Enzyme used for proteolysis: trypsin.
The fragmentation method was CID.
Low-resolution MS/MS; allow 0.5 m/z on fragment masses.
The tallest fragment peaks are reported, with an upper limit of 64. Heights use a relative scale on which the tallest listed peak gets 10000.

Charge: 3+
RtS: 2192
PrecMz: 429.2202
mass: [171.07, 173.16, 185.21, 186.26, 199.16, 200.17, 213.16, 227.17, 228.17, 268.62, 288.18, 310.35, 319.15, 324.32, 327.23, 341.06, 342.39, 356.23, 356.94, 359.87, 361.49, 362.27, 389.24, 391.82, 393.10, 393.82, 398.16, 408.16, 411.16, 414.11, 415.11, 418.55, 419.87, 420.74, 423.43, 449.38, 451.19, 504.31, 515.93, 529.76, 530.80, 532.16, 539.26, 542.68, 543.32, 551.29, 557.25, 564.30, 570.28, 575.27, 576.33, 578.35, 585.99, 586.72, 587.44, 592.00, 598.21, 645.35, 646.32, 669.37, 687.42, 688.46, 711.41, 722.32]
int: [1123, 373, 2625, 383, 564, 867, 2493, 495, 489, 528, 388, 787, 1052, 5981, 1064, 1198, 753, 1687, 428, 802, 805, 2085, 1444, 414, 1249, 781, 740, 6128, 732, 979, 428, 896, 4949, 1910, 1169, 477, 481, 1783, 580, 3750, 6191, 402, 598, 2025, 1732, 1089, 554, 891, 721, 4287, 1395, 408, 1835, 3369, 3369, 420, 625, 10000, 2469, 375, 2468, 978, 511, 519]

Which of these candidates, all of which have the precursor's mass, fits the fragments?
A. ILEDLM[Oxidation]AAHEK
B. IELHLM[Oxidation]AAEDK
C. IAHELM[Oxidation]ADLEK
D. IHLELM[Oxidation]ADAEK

Candidate C, IAHELM[Oxidation]ADLEK. Compare the matched b and y ions: 6 for A, 4 for B, 17 for C and 3 for D.

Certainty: firm
Marked peaks:
mz,ion
575.27,y5
586.72,y10^2+
185.21,b2
504.31,y4
356.23,b6^2+
389.24,y3
576.33,y5 13C
423.43,precursor-H2O^3+
551.29,y9^2+
418.55,y7^2+
564.30,b5
570.28,b10^2+
722.32,y6
711.41,b6
451.19,b4
449.38,b8^2+
288.18,y5^2+